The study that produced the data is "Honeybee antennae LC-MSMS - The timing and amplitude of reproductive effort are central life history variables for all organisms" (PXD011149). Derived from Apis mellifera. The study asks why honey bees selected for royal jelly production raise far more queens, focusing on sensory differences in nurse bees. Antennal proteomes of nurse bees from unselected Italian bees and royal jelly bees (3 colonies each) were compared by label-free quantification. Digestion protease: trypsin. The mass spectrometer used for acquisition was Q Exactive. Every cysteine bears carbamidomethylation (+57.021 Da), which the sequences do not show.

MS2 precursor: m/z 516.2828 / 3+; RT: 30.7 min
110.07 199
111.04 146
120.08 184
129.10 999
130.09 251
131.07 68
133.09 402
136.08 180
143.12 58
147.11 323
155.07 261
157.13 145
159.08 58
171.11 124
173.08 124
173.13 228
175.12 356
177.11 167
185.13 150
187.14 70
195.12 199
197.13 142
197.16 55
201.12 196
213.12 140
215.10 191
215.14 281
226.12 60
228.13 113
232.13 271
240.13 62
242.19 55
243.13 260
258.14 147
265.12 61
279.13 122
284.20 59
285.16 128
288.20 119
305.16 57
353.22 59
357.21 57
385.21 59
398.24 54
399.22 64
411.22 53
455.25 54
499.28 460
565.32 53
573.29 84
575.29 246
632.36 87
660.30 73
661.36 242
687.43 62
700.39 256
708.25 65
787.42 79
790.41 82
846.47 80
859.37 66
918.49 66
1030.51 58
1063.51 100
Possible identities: {"KLEISTDQDKIEK": "99%"}
Modifications: none
Chemical formula: C66H115N17O25
Precursor mass error: +1.0 ppm
Share of listed intensity explained: 26%
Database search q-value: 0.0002
Measured neutral mass: 1545.827 Da
Order not shown by the fragments: K1-L2, E3-I4, S5-D7, I11-E12
Peaks accounted for: 147.11 -> y1; 195.12 -> y3++; 632.36 -> y5; 1063.51 -> y9; 242.19 -> b2; 787.42 -> b7; 1030.51 -> b9; 129.10 -> y1-H2O; 130.09 -> y1-NH3; 258.14 -> y2-H2O; 353.22 -> b3-H2O; 177.11 -> b3-H2O++; 385.21 -> b7-H2O++